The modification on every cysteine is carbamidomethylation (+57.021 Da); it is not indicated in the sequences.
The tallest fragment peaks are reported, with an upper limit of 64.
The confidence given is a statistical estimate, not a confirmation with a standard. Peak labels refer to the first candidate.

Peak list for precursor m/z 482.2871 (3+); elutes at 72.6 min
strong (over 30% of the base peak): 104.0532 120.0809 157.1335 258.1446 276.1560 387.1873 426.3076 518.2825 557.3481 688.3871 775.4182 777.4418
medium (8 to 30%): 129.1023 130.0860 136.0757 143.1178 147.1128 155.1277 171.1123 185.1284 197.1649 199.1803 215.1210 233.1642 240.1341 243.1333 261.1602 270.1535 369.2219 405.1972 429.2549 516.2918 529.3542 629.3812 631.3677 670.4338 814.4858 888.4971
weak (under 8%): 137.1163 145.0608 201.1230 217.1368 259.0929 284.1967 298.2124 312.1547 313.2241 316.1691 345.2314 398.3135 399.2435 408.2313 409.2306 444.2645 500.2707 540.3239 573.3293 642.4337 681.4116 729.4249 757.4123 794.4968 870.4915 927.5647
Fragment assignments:
imm. M 104.0532
y1-H2O 129.1023
y1-NH3 130.0860
GL-CO internal 143.1178
SG internal 145.0608
y1 147.1128
LA-CO internal 157.1335
GL internal 171.1123
LA internal 185.1284
LS internal 201.1230
IE internal 243.1333
y2-H2O 258.1446
EE internal 259.0929
y2 276.1560
GLI internal 284.1967
LAL internal 298.2124
b3 313.2241
ALM internal 316.1691
y3-H2O 387.1873
a4 398.3135
y3 405.1972
b4 426.3076
LALM internal 429.2549
y4-H2O 500.2707
y4 518.2825
a5 529.3542
b5-NH3 540.3239
b5 557.3481
y5 631.3677
a6 642.4337
b6 670.4338
y6 688.3871
y7-H2O 757.4123
y7 775.4182
b8 814.4858
y8-H2O 870.4915
y8 888.4971
b9 927.5647
Sequences that fit:
* KLALMLSGLIEEK 0.99
Chemical formula: C65H117N15O19S; Monoisotopic mass: 1443.8371 Da; Intensity explained: 74%; Protein: Melanoma inhibitory activity protein 2 (MIA2, Q96PC5); Protein positions: 685-697; Measured neutral mass: 1443.839 Da; Residues whose order the peaks leave open: K1-A3

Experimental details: The sample analysed here came from Homo sapiens. Experimental condition: extract: whole proteome; method: triplex SILAC (light/medium/heavy), basic reversed-phase fractionation, Q Exactive; silac mix: light DMSO, medium lenalidomide 1 uM, heavy lenalidomide 10 uM; fraction: 01. The enzyme used for digestion was trypsin. MS/MS fragmentation: HCD.